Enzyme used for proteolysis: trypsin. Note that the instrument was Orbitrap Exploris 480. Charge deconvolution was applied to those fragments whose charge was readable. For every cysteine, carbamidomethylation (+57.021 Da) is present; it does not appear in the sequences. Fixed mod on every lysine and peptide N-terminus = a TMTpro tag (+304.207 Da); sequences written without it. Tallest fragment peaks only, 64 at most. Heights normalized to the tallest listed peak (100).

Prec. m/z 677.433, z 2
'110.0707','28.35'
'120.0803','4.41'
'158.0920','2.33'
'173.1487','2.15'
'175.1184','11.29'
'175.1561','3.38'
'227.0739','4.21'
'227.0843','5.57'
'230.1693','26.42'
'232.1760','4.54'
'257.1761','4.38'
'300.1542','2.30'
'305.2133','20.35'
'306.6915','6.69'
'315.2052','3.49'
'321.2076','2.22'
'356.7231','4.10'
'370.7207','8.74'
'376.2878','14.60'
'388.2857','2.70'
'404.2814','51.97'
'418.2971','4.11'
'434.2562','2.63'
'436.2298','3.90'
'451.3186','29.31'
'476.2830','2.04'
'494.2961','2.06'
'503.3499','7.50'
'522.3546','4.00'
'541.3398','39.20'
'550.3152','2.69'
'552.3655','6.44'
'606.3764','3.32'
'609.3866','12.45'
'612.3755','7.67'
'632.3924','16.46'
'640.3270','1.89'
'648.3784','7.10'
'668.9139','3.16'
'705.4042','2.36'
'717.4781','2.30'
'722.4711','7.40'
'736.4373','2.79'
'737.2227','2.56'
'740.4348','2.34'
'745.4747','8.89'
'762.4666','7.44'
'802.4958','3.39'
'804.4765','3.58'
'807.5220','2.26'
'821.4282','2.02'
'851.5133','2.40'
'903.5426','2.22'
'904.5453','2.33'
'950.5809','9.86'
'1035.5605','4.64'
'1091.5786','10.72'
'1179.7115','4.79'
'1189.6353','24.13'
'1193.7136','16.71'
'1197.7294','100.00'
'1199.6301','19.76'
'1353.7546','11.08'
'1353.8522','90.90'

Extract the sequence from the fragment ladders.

Given a precursor m/z of 677.433 and a charge of 2+, the neutral mass equals 1352.851 Da.

Reading from the C-terminal end, the y series starts at water plus a proton (19.018):
y1 451.3186: +432.3008 = K(+304.21)
y2 552.3655: +101.0469 = T
y3 609.3866: +57.0211 = G
y4 722.4711: +113.0845 = L/I
y5 851.5133: +129.0422 = E
y6 950.5809: +99.0676 = V
Final y -> MH+: 403.28 = V with the terminal +304.21

Here is the b series, read from the N-terminus and starting from a proton (1.007):
b1 404.2814: +403.2741 = V with the terminal +304.21
b2 503.3499: +99.0685 = V
b3 632.3924: +129.0425 = E
b4 745.4747: +113.0823 = L/I
b5 802.4958: +57.0211 = G
b6 903.5426: +101.0468 = T
From the last b ion to the whole peptide (MH+, less water): 432.31 = K(+304.21)

With a calculated mass of 1352.852 Da, VVELGTK is the matched peptide. Caveat: nothing in these steps tells L from I.

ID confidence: confident, 99%
Annotation:
1353.8522 → prec
404.2814 → b1
451.3186 → y1
305.2133 → whole tag
632.3924 → b3
376.2878 → a1
609.3866 → y3
950.5809 → y6
745.4747 → b4
503.3499 → b2
722.4711 → y4
552.3655 → y2
802.4958 → b5
668.9139 → prec-NH3(2+)
851.5133 → y5
904.5453 → b6 M+1
717.4781 → a4
300.1542 → internal ELG
903.5426 → b6